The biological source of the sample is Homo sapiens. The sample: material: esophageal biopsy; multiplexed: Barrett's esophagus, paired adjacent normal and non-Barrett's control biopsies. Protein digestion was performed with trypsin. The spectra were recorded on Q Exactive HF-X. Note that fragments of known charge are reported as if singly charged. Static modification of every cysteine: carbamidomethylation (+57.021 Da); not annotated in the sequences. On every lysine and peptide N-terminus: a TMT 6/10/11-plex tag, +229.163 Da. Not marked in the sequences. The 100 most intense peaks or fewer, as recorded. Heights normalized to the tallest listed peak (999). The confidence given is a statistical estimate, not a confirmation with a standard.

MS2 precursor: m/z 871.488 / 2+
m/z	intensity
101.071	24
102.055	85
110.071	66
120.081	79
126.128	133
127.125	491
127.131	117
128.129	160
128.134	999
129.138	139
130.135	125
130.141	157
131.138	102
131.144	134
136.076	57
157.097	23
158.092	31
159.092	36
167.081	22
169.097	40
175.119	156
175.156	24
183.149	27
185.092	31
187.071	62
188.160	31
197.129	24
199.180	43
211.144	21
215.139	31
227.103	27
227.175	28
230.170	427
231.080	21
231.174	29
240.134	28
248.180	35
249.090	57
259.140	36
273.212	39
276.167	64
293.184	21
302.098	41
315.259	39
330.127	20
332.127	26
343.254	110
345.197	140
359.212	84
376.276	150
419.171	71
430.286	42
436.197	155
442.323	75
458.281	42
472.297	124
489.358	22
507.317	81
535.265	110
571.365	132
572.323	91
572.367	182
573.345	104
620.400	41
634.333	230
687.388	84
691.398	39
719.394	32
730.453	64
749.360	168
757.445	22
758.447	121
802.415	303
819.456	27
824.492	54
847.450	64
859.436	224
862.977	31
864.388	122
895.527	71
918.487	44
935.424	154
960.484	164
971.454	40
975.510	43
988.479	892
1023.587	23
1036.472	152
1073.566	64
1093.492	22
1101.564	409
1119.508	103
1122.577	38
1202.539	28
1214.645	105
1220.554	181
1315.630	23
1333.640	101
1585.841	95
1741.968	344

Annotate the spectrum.
y1 +K = 376.276; y2 +M = 507.317; y3 +L = 620.400; y5 +GF = 824.492; y6 +A = 895.527; y7 +Q = 1023.587; b1 +D = 345.197; b2 +L = 458.281; b3 +N = 572.323; b4 +F = 719.394; b5 +Q = 847.450; b6 +A = 918.487; b7 +G = 975.510; b8 +F = 1122.577; y9-NH3^2 = 634.333; a2 = 430.286; a4 = 691.398; a5 = 819.456; precursor-NH3^2 = 862.977; precursor = 1741.968; imm(Q) = 101.071; imm(F) = 120.081; intact tag = 230.170; reporter = 126.128; reporter = 127.125; reporter = 127.131; reporter = 128.129; reporter = 128.134; reporter = 129.138; reporter = 130.135; reporter = 130.141; reporter = 131.138; reporter = 131.144; intact tag iso1 = 231.174

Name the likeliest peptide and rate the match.
DLNFQAGFLMK (confidence 0.99)

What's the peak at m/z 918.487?
You are looking at b6 at m/z 918.487, which corresponds to the first 6 residues (DLNFQA), charge 1+.

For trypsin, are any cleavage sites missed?
Zero missed sites.

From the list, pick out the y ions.
y1, y2, y3, y5, y6 and y7.

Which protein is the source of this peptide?
NAD(P)H dehydrogenase [quinone] 1 (NQO1, P15559), residues 230 to 240.